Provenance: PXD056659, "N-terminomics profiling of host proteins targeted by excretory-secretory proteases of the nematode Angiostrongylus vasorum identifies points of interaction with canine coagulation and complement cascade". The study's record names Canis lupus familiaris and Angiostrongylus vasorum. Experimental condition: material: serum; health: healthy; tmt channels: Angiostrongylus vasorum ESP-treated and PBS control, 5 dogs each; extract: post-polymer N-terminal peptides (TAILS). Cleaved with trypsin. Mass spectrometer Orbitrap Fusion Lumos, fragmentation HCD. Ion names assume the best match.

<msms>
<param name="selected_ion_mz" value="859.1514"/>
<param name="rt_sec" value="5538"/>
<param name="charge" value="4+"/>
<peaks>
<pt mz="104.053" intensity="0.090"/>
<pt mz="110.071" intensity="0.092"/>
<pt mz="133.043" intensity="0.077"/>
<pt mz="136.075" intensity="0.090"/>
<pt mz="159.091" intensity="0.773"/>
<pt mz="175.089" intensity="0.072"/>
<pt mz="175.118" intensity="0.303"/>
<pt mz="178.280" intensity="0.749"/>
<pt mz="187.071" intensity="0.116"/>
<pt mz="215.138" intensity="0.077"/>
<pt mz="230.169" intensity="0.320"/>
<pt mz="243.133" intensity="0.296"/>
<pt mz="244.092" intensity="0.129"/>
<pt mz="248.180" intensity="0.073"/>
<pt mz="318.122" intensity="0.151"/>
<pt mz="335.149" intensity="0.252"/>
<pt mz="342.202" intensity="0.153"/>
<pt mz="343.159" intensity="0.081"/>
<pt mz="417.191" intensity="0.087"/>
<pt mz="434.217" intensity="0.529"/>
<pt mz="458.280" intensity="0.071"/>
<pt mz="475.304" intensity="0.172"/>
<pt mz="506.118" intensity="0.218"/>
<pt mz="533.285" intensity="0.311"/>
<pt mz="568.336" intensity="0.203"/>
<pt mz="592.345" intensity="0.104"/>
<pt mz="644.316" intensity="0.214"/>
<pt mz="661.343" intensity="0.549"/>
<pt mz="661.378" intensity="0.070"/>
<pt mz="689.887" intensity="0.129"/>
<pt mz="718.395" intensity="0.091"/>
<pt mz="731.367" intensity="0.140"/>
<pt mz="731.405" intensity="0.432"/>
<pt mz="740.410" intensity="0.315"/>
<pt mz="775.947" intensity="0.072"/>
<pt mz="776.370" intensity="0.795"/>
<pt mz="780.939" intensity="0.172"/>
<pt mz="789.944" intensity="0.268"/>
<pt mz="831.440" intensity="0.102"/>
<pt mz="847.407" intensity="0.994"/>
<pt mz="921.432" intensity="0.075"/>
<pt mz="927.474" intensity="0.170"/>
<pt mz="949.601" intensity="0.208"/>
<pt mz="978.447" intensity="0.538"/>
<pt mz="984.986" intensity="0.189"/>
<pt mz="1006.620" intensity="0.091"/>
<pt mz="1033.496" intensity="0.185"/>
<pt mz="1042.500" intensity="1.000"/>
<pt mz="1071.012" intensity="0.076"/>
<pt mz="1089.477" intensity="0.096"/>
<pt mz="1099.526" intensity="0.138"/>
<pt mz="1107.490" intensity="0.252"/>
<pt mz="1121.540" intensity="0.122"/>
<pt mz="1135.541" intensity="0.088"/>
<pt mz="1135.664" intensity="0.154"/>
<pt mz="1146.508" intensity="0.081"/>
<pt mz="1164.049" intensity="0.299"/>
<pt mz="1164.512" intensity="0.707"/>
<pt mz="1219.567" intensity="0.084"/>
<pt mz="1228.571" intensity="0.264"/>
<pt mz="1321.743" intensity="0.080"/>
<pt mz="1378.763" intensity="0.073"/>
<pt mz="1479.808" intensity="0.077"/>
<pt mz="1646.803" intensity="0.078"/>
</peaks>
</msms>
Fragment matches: 175.12 = y1 | 335.15 = y2 | 434.22 = y3 | 533.29 = y4 | 661.34 = y5 | 776.37 = y6 | 847.41 = y7 | 978.45 = y8 | 1107.49 = y9 | 1164.51 = y10 | 243.13 = b2 | 342.20 = b3 | 592.35 = b5 | 949.60 = b6 | 475.30 = b6(2+) | 1006.62 = b7 | 1135.66 = b8 | 568.34 = b8(2+) | 1321.74 = b9 | 661.38 = b9(2+) | 1378.76 = b10 | 689.89 = b10(2+) | 1479.81 = b11 | 740.41 = b11(2+) | 789.94 = b12(2+) | 927.47 = b14(2+) | 984.99 = b15(2+) | 1042.50 = b16(2+) | 1135.54 = b17(2+) | 1164.05 = b18(2+) | 1228.57 = b19(2+) | 318.12 = y2-17 | 417.19 = y3-17 | 644.32 = y5-17 | 1089.48 = y9-18 | 1146.51 = y10-18 | 731.41 = b11-18(2+) | 780.94 = b12-18(2+) | 1033.50 = b16-18(2+) | 1219.57 = b19-18(2+) | 215.14 = a2 | 187.07 = int. GE | 244.09 = int. DQ | 343.16 = int. DQV | 506.12 = int. C[Carbamidomethyl]DDD | 104.05 = imm. M | 110.07 = imm. H | 133.04 = imm. C(cam) | 159.09 = imm. W | 230.17 = tag ion
Putative peptide: LEVLHK[TMT6plex]GEWGTVC[Carbamidomethyl]DDDWGEMADQVVC[Carbamidomethyl]R
Reliability: high
Could also be: nothing close
Modifications: a TMT 6/10/11-plex tag on K6, carbamidomethylation on C13 and carbamidomethylation on C26
Elemental formula: C144[13C]4H226N39[15N]O48S3
Calculated mass: 3432.5740 Da
Intensity explained: 87%
Bonds covered: 23 of 26
Order taken from the database: L1-E2, L4-H5, C13-D14